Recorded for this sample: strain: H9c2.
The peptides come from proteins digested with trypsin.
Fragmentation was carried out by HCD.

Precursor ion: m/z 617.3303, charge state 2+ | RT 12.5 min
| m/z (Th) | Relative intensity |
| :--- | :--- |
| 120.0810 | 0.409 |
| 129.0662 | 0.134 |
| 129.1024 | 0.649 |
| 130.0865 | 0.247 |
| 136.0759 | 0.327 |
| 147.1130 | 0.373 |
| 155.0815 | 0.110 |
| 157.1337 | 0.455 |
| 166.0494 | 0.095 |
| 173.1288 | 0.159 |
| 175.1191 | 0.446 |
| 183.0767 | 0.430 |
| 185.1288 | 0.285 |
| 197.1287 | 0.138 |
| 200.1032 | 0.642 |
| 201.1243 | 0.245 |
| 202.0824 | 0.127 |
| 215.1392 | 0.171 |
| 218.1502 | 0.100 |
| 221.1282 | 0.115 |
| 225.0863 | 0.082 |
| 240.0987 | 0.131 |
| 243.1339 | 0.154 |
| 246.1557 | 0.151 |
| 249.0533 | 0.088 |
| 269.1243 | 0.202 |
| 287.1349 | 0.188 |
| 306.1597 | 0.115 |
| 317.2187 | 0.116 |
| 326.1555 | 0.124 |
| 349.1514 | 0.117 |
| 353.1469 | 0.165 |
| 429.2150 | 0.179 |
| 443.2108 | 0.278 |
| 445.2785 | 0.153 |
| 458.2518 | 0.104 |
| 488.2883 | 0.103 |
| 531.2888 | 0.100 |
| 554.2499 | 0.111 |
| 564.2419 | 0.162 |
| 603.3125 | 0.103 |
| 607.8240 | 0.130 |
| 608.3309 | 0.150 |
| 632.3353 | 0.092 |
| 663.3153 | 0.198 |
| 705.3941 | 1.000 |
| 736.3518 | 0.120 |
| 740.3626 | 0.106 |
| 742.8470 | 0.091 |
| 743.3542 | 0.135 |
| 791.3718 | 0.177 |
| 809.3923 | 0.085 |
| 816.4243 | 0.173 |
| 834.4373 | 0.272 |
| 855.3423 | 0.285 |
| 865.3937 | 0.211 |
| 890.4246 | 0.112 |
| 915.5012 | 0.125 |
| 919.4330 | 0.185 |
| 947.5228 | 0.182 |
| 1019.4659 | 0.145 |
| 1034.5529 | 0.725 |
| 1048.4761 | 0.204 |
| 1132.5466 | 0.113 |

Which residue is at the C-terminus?
Residue: lysine (K).

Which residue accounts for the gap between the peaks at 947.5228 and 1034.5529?
A gap of 87.0301 fits serine (S), residue mass 87.0320.

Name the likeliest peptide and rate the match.
AQSLEPYGAGLK
Estimated confidence: secure

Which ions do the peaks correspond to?
705.3941 -> y7, 1034.5529 -> y10, 129.1024 -> y1-18, 200.1032 -> b2, 183.0767 -> b2-17, 147.1130 -> y1, 136.0759 -> imm. Y, 834.4373 -> y8, 130.0865 -> y1-17, 269.1243 -> b3-18, 287.1349 -> b3, 947.5228 -> y9, 816.4243 -> y8-18, 445.2785 -> y5, 349.1514 -> internal YGAG, 317.2187 -> y3
Probably mixed in: ALEQQVEEMR/2 at m/z 616.80, with 175.1191 -> y1, 185.1288 -> b2, 306.1597 -> y2, 564.2419 -> y4, 663.3153 -> y5, 791.3718 -> y6, 919.4330 -> y7, 1048.4761 -> y8